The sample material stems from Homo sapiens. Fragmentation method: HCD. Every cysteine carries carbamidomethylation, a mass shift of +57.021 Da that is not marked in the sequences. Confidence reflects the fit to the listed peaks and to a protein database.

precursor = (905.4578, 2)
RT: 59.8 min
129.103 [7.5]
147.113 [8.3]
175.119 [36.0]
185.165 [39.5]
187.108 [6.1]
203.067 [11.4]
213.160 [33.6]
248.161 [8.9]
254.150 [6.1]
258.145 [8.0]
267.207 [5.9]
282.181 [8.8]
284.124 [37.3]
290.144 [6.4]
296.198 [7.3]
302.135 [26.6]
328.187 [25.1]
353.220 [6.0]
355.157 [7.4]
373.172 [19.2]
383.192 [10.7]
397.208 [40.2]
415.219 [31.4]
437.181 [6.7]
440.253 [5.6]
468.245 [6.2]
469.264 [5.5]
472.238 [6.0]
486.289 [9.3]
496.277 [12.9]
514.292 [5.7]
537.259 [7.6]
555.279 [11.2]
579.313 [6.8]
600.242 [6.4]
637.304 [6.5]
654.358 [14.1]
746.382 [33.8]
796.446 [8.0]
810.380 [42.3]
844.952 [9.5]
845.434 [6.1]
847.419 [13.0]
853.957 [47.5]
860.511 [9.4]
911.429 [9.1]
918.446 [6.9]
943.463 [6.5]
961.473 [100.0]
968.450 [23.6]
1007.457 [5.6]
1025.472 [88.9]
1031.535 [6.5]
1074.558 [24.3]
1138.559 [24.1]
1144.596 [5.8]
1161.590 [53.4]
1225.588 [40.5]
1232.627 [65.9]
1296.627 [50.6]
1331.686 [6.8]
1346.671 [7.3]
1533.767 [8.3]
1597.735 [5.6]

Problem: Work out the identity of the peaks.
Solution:
  175.12 y(1)
  290.14 y(2)
  437.18 y(3)
  600.24 y(4)
  810.38 y(6)
  911.43 y(7)
  968.45 y(8)
  1025.47 y(9)
  1138.56 y(10)
  1225.59 y(11)
  1296.63 y(12)
  213.16 b(2)
  328.19 b(3)
  415.22 b(4)
  514.29 b(5)
  746.38 y(6)-CH4SO
  961.47 y(9)-CH4SO
  1007.46 y(9)-H2O
  1074.56 y(10)-CH4SO
  1161.59 y(11)-CH4SO
  1232.63 y(12)-CH4SO
  397.21 b(4)-H2O
  496.28 b(5)-H2O
  185.17 a(2)
  486.29 a(5)
  187.11 internal SV
  203.07 internal DS
  258.15 internal SVA
  284.12 internal VDS-H2O
  302.14 internal VDS
  373.17 internal DSVA

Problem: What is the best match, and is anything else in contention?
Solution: LVDSVASLGGTPLYM(+15.99)DR
Assignment confidence: confident
Could also be: none close

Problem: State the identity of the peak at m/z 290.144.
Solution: The peak at m/z 290.144 is the ion y(2), which here means the last 2 residues (DR), charge 1+.

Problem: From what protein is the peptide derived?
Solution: Alanine--glyoxylate aminotransferase (AGXT, P21549), residues 181 to 197.

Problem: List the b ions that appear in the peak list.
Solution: b2, b3, b4 and b5.